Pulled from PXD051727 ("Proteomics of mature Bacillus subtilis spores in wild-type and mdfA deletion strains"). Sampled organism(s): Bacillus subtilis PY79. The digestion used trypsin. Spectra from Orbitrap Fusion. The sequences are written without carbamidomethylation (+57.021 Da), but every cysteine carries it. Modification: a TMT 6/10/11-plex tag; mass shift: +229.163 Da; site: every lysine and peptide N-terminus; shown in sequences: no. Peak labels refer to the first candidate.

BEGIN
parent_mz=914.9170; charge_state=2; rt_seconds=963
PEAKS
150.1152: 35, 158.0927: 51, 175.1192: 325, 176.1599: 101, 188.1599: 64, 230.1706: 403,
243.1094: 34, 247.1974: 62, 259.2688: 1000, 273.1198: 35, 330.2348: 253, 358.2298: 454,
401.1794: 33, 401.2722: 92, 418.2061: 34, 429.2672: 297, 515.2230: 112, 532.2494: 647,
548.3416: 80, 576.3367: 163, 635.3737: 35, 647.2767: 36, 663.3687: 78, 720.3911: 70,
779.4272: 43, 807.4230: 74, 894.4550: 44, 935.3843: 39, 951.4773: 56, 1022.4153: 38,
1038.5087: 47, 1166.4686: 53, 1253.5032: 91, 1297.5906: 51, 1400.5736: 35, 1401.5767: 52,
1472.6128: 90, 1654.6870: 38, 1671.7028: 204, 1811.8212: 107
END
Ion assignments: 175.1192 [y1 +R], 418.2061 [y3 +QD], 532.2494 [y4 +N], 647.2767 [y5 +D], 935.3843 [y9], 1022.4153 [y10 +S], 1166.4686 [y12 +GS], 1253.5032 [y13 +S], 1400.5736 [y14 +F], 358.2298 [b1 +Q], 429.2672 [b2 +A], 576.3367 [b3 +F], 663.3687 [b4 +S], 720.3911 [b5 +G], 807.4230 [b6 +S], 894.4550 [b7 +S], 951.4773 [b8 +G], 1038.5087 [b9 +S], 1297.5906 [b12 +SGD], 158.0927 [y1-NH3], 273.1198 [y2-NH3], 401.1794 [y3-NH3], 515.2230 [y4-NH3], 330.2348 [a1], 401.2722 [a2], 548.3416 [a3], 635.3737 [a4], 779.4272 [a6], 243.1094 [int. NQ], 230.1706 [cleaved tag], 1401.5767 [y14 13C]
Peptide call: QAFSGSSGSSGDNQDR, near certain, 99%
Molecular formula: C69[13C]4H114N23[15N]O31 | Calculated monoisotopic mass: 1827.8186 Da | Precursor mass error: +0.4 ppm | Intensity explained: 69% | Backbone bonds with an ion: 13 of 15 | Observed mass: 1827.819 Da | Order taken from the database: S10-G11, Q14-D15